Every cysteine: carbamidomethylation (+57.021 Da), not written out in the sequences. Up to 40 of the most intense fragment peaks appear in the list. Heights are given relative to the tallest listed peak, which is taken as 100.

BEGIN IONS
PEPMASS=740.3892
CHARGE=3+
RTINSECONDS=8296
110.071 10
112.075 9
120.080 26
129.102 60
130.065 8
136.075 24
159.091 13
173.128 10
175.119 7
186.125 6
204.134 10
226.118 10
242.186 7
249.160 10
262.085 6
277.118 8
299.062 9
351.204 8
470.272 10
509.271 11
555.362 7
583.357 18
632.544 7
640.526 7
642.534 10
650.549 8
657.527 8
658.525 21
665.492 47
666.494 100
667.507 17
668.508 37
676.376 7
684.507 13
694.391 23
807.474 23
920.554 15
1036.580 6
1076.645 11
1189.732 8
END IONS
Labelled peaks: 204.13 is y2 +GK, 351.20 is y3 +F, 509.27 is y5 +GT, 694.39 is y7 +GK, 807.47 is y8 +L, 920.55 is y9 +L, 1076.65 is y10 +K(fo), 1189.73 is y11 +L, 129.10 is y1-H2O, 186.13 is y2-H2O, 676.38 is y7-H2O, 173.13 is a2, 120.08 is imm. F, 136.08 is imm. Y
Top candidate: VTM(ox)NEFEYLK(fo)LLGKGTFGK (low, 40%); other (low, 60%)

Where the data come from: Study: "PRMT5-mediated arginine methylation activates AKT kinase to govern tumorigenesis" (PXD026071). Species sampled: Homo sapiens. The sample: strain: HEK293T; material: cells; genotype: HA-AKT1 overexpression; time: 48 h post transfection; extract: HA immunoprecipitation, AKT1 gel band. Digest: trypsin. The instrument was Orbitrap Fusion Lumos, and the fragmentation method was HCD.